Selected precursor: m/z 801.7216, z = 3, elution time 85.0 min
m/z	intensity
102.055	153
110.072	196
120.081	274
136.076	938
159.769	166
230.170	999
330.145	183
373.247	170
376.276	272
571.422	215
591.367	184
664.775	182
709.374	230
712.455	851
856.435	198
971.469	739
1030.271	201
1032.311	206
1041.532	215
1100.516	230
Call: [TMT6plex]-YQTSFDEYVTGEIEHVTR [0.90]
Modified residues: a TMT 6/10/11-plex tag on the N-terminus
Precursor mass error: -6.8 ppm
Bonds covered: 5 of 17
Organism: Danio rerio
Observed mass: 2402.143 Da
Explained peaks: 230.170 tag ion, 136.076 imm(Y), 971.469 b6, 120.081 imm(F), 1100.516 b7, 709.374 b4, 1041.532 y9, 856.435 b5, 110.072 imm(H), 102.055 imm(E)

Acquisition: The origin of the sample is Danio rerio. Recorded for this sample: material: liver; time: 21 days exposure. The sample was digested using trypsin. Analysis was carried out on Q Exactive.